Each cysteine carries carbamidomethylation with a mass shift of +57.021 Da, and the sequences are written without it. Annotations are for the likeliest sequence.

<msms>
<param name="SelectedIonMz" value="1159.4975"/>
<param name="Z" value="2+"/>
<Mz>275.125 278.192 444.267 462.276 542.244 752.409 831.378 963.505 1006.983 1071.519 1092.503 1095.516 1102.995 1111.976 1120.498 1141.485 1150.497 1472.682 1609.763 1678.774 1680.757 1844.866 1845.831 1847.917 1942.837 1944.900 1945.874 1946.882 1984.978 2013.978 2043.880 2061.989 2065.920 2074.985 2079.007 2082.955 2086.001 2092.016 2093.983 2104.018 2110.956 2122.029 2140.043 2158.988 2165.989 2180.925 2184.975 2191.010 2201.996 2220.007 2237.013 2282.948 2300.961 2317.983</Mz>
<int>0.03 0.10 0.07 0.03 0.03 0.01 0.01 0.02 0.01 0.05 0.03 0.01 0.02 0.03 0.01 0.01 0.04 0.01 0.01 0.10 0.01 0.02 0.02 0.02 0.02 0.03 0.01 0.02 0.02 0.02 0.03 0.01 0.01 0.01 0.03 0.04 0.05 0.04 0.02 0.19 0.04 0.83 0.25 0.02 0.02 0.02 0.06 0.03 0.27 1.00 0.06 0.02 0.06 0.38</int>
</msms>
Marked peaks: 278.192 -> y(2), 542.244 -> y(4), 2043.880 -> y(18), 2180.925 -> y(19), 275.125 -> b(2), 1472.682 -> b(14), 1609.763 -> b(15), 444.267 -> y(4)-H3PO4, 1945.874 -> y(18)-H3PO4, 2082.955 -> y(19)-H3PO4, 1678.774 -> b(16)-H3PO4, 1942.837 -> b(18)-H3PO4, 1150.497 -> p-H2O 2+, 2317.983 -> p, 1946.882 -> y(18)-H3PO4 M+1
Best candidate: HHSSSSQSGSSIQR(+6)HS(ph)PS(ph)PR(+6)
Reliability: moderate, 80%
Not ruled out: n/a

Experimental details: In terms of species, the sample is from Homo sapiens. Protease: trypsin. Instrument for these spectra: Q Exactive HF-X. The peak lists were processed by MaxQuant, which moves fragments of known charge to their 1+ m/z.